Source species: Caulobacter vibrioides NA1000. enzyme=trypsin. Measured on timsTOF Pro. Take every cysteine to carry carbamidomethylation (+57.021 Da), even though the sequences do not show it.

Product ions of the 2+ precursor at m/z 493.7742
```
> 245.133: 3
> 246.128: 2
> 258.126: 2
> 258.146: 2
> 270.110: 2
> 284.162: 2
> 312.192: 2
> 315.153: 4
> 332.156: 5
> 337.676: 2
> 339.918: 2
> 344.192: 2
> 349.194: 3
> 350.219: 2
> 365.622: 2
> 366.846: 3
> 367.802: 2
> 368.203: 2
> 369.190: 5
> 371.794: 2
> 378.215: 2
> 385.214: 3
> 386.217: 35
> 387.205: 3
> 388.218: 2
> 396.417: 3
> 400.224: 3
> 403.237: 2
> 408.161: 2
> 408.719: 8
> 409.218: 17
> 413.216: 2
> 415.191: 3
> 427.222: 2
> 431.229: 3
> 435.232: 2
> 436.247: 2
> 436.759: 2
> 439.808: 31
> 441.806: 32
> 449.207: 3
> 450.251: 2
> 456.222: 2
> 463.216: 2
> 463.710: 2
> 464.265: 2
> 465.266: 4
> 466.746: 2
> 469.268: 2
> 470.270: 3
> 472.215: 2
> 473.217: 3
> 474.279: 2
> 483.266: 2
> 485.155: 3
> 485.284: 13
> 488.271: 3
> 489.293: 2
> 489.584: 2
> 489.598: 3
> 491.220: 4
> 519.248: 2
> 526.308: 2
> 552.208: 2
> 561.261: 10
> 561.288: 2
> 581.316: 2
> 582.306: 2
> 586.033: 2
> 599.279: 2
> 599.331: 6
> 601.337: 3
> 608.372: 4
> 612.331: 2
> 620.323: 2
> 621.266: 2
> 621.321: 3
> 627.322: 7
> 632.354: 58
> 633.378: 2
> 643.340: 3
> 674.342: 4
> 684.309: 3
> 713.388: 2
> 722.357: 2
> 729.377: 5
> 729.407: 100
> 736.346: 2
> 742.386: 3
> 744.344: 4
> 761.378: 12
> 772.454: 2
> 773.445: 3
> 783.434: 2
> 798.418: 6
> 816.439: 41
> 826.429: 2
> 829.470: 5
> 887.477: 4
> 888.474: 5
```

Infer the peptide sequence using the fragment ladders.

The precursor sits at m/z 493.7742 with charge 2+, so the neutral mass is 985.534 Da.

y ions in order from the C-terminus, measured from water plus a proton (19.018):
y? 386.217: +367.199 = a gap (residues unknown)
y? 485.284: +99.067 = V
y? 632.354: +147.070 = F
y? 729.407: +97.053 = P
y? 816.439: +87.032 = S
y? 887.477: +71.038 = A
Beyond the last y ion, up to the whole peptide (MH+): 99.06 = V

b ions read from the N-terminal end; the starting point is a proton (1.007):
b? 258.146: +257.139 = a gap, perhaps E + K, or R + T
b? 601.337: +343.191 = a gap (residues unknown)
Taking water and the last b ion from MH+ leaves 367.19 = a gap (residues unknown)

From these steps alone: VASPFV{367.199}.

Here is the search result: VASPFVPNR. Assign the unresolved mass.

367.199: PNR, 367.197 by calculation
Total: 985.535 Da calculated, 985.534 Da from the precursor.

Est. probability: 99%
What each peak is:
y6+ 729.41
y5+ 632.35
y7+ 816.44
y3+ 386.22
y4+ 485.28
y7++ 408.72
y3-NH3+ 369.19
y8+ 887.48
int. SPFV 431.23
b6+ 601.34
y8-H2O++ 435.23
b3+ 258.15
y3-H2O+ 368.20